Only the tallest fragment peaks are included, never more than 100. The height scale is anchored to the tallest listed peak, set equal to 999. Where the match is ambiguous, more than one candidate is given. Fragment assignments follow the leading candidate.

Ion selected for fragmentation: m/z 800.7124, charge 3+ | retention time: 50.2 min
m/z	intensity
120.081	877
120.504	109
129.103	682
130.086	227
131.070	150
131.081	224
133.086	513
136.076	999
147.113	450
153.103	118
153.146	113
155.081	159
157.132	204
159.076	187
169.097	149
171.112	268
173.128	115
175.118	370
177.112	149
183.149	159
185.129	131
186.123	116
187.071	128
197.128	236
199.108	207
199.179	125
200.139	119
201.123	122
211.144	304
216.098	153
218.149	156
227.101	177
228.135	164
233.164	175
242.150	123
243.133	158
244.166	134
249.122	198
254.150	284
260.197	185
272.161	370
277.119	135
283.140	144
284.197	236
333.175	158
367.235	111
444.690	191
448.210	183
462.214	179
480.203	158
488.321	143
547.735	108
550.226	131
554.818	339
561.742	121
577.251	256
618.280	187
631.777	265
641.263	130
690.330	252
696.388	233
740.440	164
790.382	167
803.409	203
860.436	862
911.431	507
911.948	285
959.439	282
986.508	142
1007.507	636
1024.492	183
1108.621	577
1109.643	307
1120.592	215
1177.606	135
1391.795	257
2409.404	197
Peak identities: {"147.113": "y1 +K", "218.149": "y2 +A", "333.175": "y3 +D", "462.214": "y4 +E", "577.251": "y5 +D", "690.330": "y6 +I", "803.409": "y7 +L", "860.436": "y8 +G", "1007.507": "y9 +F", "1120.592": "y10 +L", "159.076": "b2 +GT", "129.103": "y1-H2O", "130.086": "y1-NH3", "200.139": "y2-H2O", "201.123": "y2-NH3", "550.226": "b11-H2O^2+", "631.777": "b12-H2O^2+", "131.081": "a2", "228.135": "a3", "284.197": "internal GLI", "120.081": "immonium F", "136.076": "immonium Y"}
Best hit: GTPM[+15.9949]RPGAM[+15.9949]DAYLFGLIDEDAK 99%
Formula: C104H162N26O35S2
Calculated mass: 2399.1137 Da
Mass error: +0.7 ppm
Explained intensity: 41%
Cleavages seen: 11 of 21
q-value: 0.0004
Precursor neutral mass: 2399.115 Da
Residues whose order the peaks leave open: G1-T2, P3-Y12

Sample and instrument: Organism of origin: Arabidopsis thaliana. The sample was digested using trypsin. Instrument = Orbitrap Exploris 480; fragmentation = HCD.